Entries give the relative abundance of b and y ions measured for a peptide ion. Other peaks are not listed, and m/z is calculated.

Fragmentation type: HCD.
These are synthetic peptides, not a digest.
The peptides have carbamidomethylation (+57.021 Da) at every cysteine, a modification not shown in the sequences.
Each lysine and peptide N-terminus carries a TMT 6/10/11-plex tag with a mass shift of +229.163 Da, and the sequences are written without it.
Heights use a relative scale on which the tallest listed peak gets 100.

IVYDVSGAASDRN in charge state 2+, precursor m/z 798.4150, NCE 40
-----
(133.061 : 3) (y1)
(289.162 : 58) (y2)
(343.254 : 100) (b1)
(404.189 : 5) (y3)
(442.323 : 42) (b2)
(491.221 : 4) (y4)
(562.258 : 3) (y5)
(605.386 : 12) (b3)
(633.295 : 3) (y6)
(690.317 : 6) (y7)
(720.413 : 62) (b4)
(732.388 : 3) (b12(2+))
(777.349 : 7) (y8)
(819.481 : 9) (b5)
(876.417 : 31) (y9)
(906.513 : 5) (b6)
(963.535 : 9) (b7)
(991.444 : 5) (y10)
(1034.572 : 5) (b8)
(1105.609 : 1) (b9)
(1154.507 : 6) (y11)
(1253.576 : 8) (y12)
(1307.668 : 2) (b11)
-----

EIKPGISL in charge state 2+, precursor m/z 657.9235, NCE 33
-----
(219.134 : 5) (y2)
(332.218 : 2) (y3)
(359.213 : 32) (b1)
(463.807 : 3) (b4(2+))
(472.297 : 15) (b2)
(486.292 : 25) (y5)
(492.318 : 29) (b5(2+))
(548.860 : 100) (b6(2+))
(592.376 : 54) (b7(2+))
(829.555 : 11) (b3)
(843.550 : 7) (y6)
(956.634 : 7) (y7)
-----

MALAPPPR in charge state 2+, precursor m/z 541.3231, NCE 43
-----
(175.119 : 13) (y1)
(272.172 : 7) (y2)
(361.211 : 22) (b1)
(369.224 : 8) (y3)
(432.248 : 41) (b2)
(466.277 : 40) (y4)
(537.314 : 11) (y5)
(545.332 : 58) (b3)
(616.369 : 100) (b4)
(650.398 : 8) (y6)
(713.422 : 2) (b5)
(721.436 : 15) (y7)
-----

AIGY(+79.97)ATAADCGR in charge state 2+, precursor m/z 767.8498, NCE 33
-----
(175.119 : 17) (y1)
(232.140 : 5) (y2)
(301.207 : 53) (b1)
(392.171 : 100) (y3)
(414.291 : 42) (b2)
(471.313 : 9) (b3)
(507.198 : 7) (y4)
(578.235 : 10) (y5)
(649.272 : 7) (y6)
(714.343 : 9) (b4)
(750.320 : 11) (y7)
(785.380 : 7) (b5)
(821.357 : 5) (y8)
(886.427 : 7) (b6)
(957.464 : 9) (b7)
(1028.502 : 9) (b8)
(1121.408 : 20) (y10)
(1143.528 : 31) (b9)
(1234.492 : 13) (y11)
(1360.581 : 6) (b11)
-----

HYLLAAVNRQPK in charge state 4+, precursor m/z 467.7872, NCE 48
-----
(184.118 : 5) (b1(2+))
(265.650 : 3) (b2(2+))
(322.192 : 2) (b3(2+))
(367.229 : 100) (b1)
(376.276 : 10) (y1)
(379.248 : 2) (y4(2+))
(436.269 : 2) (y5(2+))
(473.328 : 24) (y2)
(485.803 : 3) (y6(2+))
(521.322 : 5) (y7(2+))
(530.292 : 37) (b2)
(556.841 : 9) (y8(2+))
(601.387 : 2) (y3)
(613.383 : 3) (y9(2+))
(643.377 : 7) (b3)
-----

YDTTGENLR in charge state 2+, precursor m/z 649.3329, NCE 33
-----
(175.119 : 92) (y1)
(288.203 : 15) (y2)
(393.234 : 31) (b1)
(402.246 : 46) (y3)
(508.260 : 100) (b2)
(588.310 : 8) (y5)
(609.308 : 15) (b3)
(689.358 : 8) (y6)
(710.356 : 23) (b4)
(767.377 : 15) (b5)
(790.405 : 54) (y7)
(896.420 : 31) (b6)
(905.432 : 15) (y8)
(1010.463 : 23) (b7)
(1123.547 : 8) (b8)
-----

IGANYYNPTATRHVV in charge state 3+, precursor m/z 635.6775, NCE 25
-----
(217.155 : 6) (y2)
(341.703 : 2) (y6(2+))
(354.214 : 2) (y3)
(392.227 : 2) (y7(2+))
(440.754 : 85) (y8(2+))
(471.313 : 3) (b3)
(497.775 : 31) (y9(2+))
(510.315 : 3) (y4)
(579.307 : 7) (y10(2+))
(585.356 : 52) (b4)
(611.362 : 11) (y5)
(660.838 : 2) (y11(2+))
(682.399 : 18) (y6)
(748.419 : 100) (b5)
(776.409 : 7) (b12(2+))
(783.447 : 14) (y7)
(844.939 : 24) (b13(2+))
(880.500 : 96) (y8)
(894.473 : 2) (b14(2+))
(911.482 : 35) (b6)
(994.543 : 27) (y9)
(1025.525 : 41) (b7)
-----